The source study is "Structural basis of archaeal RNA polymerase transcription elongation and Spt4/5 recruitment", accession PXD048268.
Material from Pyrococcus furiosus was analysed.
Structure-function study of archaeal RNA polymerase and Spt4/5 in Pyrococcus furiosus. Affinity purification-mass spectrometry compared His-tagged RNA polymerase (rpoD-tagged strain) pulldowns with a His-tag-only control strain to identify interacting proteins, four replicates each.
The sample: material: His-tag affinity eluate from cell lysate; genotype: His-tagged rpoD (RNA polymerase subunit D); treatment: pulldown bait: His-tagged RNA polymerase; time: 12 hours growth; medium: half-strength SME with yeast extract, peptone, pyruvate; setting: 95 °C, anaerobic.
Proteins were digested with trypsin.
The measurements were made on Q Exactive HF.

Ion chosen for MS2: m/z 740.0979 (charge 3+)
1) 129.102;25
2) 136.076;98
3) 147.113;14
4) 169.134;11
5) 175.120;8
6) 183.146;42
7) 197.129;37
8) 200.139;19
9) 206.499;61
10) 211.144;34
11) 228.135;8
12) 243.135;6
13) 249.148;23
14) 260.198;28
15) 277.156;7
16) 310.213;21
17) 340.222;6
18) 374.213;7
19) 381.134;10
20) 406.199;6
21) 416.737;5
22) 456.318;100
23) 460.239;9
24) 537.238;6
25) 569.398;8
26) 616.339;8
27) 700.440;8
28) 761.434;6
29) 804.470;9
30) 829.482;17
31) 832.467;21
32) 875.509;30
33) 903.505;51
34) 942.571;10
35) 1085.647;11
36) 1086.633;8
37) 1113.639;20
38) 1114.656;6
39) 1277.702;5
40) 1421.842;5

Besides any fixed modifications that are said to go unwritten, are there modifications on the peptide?
No modifications to list.

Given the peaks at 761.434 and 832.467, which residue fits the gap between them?
The gap is 71.033, which matches alanine (A), residue mass 71.037.

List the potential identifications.
IRNLTYAAPLYLEMIPVIK
Confidence: almost certain, 99%
Runners-up: nothing close

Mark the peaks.
m/z 456.318: y4
m/z 136.076: Imm-Y
m/z 903.505: b8
m/z 197.129: int. PV
m/z 211.144: int. PL
m/z 875.509: a8
m/z 260.198: y2
m/z 129.102: y1-H2O
m/z 832.467: b7
m/z 310.213: int. IPV
m/z 1113.639: b10
m/z 200.139: int. NL-CO
m/z 829.482: y7
m/z 147.113: y1
m/z 1085.647: a10
m/z 169.134: int. PV-CO
m/z 942.571: y8
m/z 804.470: a7
m/z 700.440: y6
m/z 228.135: int. NL
m/z 569.398: y5
m/z 277.156: int. LY
m/z 761.434: b6
m/z 243.135: int. LE
m/z 406.199: int. YLE
m/z 537.238: int. YLEM
m/z 416.737: b7++